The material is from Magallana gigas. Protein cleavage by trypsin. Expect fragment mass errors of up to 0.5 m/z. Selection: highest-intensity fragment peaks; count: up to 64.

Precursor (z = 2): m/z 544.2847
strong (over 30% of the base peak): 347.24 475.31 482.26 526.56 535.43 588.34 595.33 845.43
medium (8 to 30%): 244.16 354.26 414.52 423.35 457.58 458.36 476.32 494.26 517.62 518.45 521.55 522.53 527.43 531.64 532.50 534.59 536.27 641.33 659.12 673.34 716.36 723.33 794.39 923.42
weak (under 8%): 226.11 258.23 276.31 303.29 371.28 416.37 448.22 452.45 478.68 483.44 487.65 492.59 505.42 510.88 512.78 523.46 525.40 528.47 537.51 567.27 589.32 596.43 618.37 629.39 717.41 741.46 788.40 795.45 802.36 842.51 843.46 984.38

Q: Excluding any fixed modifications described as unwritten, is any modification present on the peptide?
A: No, none.

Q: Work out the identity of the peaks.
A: y2+ = 276.31 | y3+ = 347.24 | y4+ = 475.31 | y5+ = 588.34 | y6+ = 716.36 | y7+ = 845.43 | y7++ = 423.35 | b6+ = 741.46 | y2-H2O+ = 258.23 | b3-H2O+ = 354.26 | b4-H2O+ = 482.26 | b5-H2O+ = 595.33 | b6-H2O+ = 723.33 | b7-H2O+ = 794.39 | b8-H2O+ = 923.42 | precursor-H2O++ = 535.43 | y4+ isotope = 476.32 | b4-H2O+ isotope = 483.44 | y5+ isotope = 589.32 | y6+ isotope = 717.41

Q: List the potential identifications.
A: ELEQLQAEK (confident, 99%)

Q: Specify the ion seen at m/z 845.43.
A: The peak at m/z 845.43 is the ion y7+, which here means the last 7 residues (EQLQAEK), charge 1+.

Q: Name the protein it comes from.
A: Serine/threonine-protein kinase 10 (CGI_10009786, K1PC81), residues 1205 to 1213; the same sequence is also encoded elsewhere (other genes: 8).

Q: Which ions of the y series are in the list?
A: y2, y3, y4, y5, y6 and y7.

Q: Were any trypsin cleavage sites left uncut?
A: None were missed.